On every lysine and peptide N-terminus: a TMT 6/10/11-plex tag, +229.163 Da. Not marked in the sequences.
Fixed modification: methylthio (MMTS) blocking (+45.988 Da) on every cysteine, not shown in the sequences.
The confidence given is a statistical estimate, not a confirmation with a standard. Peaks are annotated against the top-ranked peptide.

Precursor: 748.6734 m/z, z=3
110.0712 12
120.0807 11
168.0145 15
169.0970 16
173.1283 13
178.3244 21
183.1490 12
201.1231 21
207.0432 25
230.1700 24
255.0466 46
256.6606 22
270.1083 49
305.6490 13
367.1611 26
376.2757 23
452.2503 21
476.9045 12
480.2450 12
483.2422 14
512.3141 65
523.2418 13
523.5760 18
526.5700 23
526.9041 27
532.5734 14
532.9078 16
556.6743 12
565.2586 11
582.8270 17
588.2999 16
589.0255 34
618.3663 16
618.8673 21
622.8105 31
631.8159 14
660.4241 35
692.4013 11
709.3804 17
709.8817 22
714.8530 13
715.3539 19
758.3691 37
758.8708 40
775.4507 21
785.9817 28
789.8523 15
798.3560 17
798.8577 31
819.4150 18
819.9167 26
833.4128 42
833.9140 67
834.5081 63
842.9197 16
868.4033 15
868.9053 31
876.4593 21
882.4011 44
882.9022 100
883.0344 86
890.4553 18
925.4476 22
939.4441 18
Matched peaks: y1 +C 168.0145; y2 +S 255.0466; b3++ +RGS[+79.9663] 305.6490; b6 +PAF 925.4476; b8++ +LH 588.2999; b9++ +S 631.8159; b12++ +PSC 798.3560; b14++ +PA 882.4011; b3-H3PO4 512.3141; b3-H3PO4++ 256.6606; b9-H3PO4++ 582.8270; b9-H2O++ 622.8105; b11-H2O++ 714.8530; b14-H3PO4++ 833.4128; immonium H 110.0712; immonium F 120.0807; cleaved tag 230.1700; b11-H2O++ isotope 715.3539; b12++ isotope 798.8577; b14-H3PO4++ isotope 833.9140
Best match: RGS[+79.9663]PAFLHSPSCPAIISC [fairly high]
Modified residues: phosphorylation on S3
Mass error: +0.9 ppm
Matched intensity: 33%
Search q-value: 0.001
Organism: Mus musculus
Precursor neutral mass: 2242.998 Da
Termini: one end was not made by the enzyme

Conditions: Derived from Mus musculus. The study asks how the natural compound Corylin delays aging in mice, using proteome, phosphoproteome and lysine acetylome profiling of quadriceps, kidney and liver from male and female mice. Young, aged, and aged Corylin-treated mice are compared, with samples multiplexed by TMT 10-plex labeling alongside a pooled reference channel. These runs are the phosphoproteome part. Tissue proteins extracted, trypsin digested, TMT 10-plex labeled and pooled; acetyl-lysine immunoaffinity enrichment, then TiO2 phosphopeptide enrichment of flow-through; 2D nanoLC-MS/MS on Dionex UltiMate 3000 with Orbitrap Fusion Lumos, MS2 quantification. Experimental condition: strain: C57BL/6J; material: quadriceps muscle; extract: TiO2 phosphopeptide enrichment (acetyl-lysine flow-through); sex: male; mixed groups: young, aged, aged + Corylin, pooled reference. Protease for the digest: trypsin. The experiment used Orbitrap Fusion Lumos as its mass spectrometer.